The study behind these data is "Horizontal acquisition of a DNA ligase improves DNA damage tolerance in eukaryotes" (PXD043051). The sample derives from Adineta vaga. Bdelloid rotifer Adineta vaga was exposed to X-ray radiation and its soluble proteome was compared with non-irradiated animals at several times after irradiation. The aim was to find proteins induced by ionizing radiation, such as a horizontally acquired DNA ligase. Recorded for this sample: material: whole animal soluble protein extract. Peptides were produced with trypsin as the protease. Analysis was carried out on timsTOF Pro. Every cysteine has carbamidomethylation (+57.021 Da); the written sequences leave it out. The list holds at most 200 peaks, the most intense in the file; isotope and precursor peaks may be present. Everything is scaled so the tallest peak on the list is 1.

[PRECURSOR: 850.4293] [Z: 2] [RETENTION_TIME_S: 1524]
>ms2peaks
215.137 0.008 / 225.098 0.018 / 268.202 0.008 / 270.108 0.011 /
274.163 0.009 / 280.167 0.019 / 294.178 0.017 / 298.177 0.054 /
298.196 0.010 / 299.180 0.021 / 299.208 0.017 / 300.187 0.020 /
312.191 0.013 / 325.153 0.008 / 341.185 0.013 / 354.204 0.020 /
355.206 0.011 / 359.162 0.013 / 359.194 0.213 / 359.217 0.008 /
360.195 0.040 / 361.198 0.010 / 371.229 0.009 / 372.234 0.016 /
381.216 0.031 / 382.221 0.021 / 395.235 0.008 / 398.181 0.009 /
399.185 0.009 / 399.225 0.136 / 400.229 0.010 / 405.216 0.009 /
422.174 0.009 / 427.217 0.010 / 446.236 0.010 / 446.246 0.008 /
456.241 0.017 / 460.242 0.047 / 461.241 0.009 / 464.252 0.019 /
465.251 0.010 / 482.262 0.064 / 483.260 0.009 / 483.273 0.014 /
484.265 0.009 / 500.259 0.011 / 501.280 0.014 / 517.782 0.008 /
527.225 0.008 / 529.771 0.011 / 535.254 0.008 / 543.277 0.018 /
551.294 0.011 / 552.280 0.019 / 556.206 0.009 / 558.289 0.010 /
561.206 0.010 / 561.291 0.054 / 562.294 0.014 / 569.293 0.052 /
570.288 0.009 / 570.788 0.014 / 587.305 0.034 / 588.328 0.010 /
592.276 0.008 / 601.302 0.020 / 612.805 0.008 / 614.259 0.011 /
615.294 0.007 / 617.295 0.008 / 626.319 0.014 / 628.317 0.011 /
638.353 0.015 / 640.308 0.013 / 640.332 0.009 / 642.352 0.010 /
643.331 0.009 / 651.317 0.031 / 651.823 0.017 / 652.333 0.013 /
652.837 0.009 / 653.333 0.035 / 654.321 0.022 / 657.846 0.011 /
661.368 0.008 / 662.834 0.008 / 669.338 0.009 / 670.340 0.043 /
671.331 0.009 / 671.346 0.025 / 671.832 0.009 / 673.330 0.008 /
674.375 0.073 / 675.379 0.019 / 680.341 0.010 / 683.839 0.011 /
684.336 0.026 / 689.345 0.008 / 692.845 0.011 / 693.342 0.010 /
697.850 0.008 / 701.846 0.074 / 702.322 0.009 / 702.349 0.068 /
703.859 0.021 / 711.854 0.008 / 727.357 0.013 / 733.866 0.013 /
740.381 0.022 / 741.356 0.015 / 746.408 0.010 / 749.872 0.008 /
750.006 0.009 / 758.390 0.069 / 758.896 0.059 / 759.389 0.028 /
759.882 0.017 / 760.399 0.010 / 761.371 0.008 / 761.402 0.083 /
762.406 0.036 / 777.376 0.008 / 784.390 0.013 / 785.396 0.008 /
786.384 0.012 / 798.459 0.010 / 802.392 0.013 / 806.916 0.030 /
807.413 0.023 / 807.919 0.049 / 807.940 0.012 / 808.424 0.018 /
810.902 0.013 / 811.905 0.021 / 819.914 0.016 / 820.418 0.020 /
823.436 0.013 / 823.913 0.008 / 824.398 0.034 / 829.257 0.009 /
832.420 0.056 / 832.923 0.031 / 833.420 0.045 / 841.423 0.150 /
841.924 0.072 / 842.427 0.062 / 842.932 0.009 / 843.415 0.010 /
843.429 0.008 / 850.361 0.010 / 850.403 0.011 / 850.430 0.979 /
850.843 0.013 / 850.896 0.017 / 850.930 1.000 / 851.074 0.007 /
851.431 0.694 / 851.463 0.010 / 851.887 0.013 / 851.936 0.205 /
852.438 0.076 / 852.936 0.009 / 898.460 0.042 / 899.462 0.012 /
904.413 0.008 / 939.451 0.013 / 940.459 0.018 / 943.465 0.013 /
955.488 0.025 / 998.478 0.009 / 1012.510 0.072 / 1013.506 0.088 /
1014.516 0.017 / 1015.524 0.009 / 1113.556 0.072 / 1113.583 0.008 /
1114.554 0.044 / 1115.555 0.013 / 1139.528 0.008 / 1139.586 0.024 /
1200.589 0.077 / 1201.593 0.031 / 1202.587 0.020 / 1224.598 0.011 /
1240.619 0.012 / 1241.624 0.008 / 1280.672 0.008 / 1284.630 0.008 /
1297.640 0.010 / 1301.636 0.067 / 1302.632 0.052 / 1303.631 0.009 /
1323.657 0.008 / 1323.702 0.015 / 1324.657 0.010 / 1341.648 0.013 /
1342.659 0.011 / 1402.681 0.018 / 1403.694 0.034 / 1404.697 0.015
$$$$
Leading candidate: SPLTTSTGGHSLTTPDK (confidence 99%)
PTMs: none
Formula: C71H118N20O28
Precursor mass error: +0.9 ppm
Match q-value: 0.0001
Precursor neutral mass: 1698.844 Da
Labelled peaks: y3+ (359.19), y4+ (460.24), y5+ (561.29), y6+ (674.38), y7+ (761.40), y8+ (898.46), y9+ (955.49), y10+ (1012.51), y11+ (1113.56), y12+ (1200.59), y13+ (1301.64), y13++ (651.32), y14+ (1402.68), y14++ (701.85), y15++ (758.39), y16++ (806.92), b3+ (298.18), b4+ (399.23), b6+ (587.31), b9+ (802.39), b10+ (939.45), b12+ (1139.59), b12++ (570.29), b13+ (1240.62), b14++ (671.33), b16++ (777.38), y3-H2O+ (341.19), y5-H2O+ (543.28), y12-NH3++ (592.28), y14-H2O++ (692.85), y15-NH3++ (749.87), b3-H2O+ (280.17), b4-H2O+ (381.22), b5-H2O+ (482.26), b6-H2O+ (569.29), b7-H2O+ (670.34), b8-H2O+ (727.36), b9-H2O+ (784.39), b14-H2O+ (1323.66), a4+ (371.23), prec-H2O++ (841.42), prec++ (850.43), internal HS (225.10), internal PLT (312.19), b3+ M+1 (299.18), y3+ M+1 (360.20), y3+ M+2 (361.20), b4+ M+1 (400.23), y4+ M+1 (461.24), y5+ M+1 (562.29), y13++ M+1 (651.82), b7-H2O+ M+1 (671.35), b14++ M+1 (671.83), y6+ M+1 (675.38), y14-H2O++ M+1 (693.34), y14++ M+1 (702.35), y15++ M+1 (758.90), y7+ M+1 (762.41), b9-H2O+ M+1 (785.40), y16++ M+1 (807.41), prec-H2O++ M+1 (841.92), prec-H2O++ M+2 (842.43), prec-H2O++ M+3 (842.93), prec++ M+1 (850.93), prec++ M+2 (851.43), prec++ M+3 (851.94), y8+ M+1 (899.46), y10+ M+1 (1013.51), y10+ M+2 (1014.52), y10+ M+3 (1015.52), y11+ M+1 (1114.55), y11+ M+2 (1115.56), y12+ M+1 (1201.59), y12+ M+2 (1202.59), b13+ M+1 (1241.62), y13+ M+1 (1302.63), y13+ M+2 (1303.63), b14-H2O+ M+1 (1324.66)